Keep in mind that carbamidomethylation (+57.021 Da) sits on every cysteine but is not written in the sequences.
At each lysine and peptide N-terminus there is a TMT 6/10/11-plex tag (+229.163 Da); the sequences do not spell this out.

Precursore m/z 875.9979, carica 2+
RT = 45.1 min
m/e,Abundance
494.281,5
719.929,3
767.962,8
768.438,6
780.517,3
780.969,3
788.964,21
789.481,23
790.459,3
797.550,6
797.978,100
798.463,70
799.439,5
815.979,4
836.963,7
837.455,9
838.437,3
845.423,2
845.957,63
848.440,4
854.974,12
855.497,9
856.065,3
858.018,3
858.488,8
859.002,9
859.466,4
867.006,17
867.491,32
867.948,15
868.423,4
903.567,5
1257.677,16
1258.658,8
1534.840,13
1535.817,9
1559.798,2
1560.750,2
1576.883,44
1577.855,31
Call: QYLLRPQEYRR, probability 90%
Modified residues: only the fixed ones
Elemental formula: C76[13C]4H128N23[15N]O20
Residues the ladder does not order: Q1-R5, P6-E8, Y9-R10
Matched peaks: 494.281 y_3; 788.964 b_10^2+; 848.440 y_6; 867.006 precursor-H2O^2+; 867.491 precursor-NH3^2+; 903.567 b_5; 1257.677 b_8; 1576.883 b_10

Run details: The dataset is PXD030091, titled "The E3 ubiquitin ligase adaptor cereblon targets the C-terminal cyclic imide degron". The study covers Homo sapiens and Bos taurus. Recorded for this sample: material: eye lens; extract: tryptic peptides, high-pH reversed-phase fraction; fraction: 4. enzyme=trypsin. Peptides were fragmented with CID and the spectra were recorded on Orbitrap Fusion Lumos.